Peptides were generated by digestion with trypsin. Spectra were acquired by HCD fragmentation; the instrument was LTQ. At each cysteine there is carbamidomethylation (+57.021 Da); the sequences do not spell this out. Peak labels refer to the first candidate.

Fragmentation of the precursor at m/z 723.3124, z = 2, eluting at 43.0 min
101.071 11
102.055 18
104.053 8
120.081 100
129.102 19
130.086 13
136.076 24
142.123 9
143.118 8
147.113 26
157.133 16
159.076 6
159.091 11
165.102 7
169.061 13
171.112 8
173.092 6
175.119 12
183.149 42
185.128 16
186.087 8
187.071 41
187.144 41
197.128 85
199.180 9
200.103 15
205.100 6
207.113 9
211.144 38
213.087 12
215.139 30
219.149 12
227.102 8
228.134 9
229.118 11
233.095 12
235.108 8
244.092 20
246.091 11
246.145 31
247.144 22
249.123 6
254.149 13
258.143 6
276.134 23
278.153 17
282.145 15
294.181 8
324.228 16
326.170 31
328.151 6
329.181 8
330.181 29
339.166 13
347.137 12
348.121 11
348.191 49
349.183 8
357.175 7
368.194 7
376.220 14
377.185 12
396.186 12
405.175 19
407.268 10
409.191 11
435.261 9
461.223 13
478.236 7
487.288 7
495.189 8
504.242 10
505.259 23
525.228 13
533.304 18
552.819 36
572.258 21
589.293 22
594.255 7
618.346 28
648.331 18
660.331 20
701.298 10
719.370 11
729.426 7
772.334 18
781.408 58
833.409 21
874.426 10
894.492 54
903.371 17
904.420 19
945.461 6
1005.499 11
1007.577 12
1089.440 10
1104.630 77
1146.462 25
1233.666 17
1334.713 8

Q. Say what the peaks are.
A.
y(1) +K 147.113
y(2) +M 278.153
y(3) +M 409.191
y(4) +Y 572.258
y(5) +E 701.298
y(6) +A 772.334
y(7) +M 903.371
y(9) +GE 1089.440
y(10) +G 1146.462
b(2) +EG 187.071
b(4) +LG 357.175
y(1)-H2O 129.102
y(1)-NH3 130.086
b(2)-H2O 169.061
b(3)-H2O 282.145
b(4)-H2O 339.166
b(5)-H2O 396.186
b(6)-H2O 525.228
a(1) 102.055
a(2) 159.076
a(4) 329.181
immonium M 104.053
immonium Y 136.076

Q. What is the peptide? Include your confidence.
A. EGLGGEMAEYMMK
Conf.: 99%

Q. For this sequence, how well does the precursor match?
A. The m/z calculates to 723.3091, so the error is +4.6 ppm.

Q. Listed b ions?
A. b2 and b4.

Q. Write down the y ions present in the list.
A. y1, y2, y3, y4, y5, y6, y7, y9 and y10.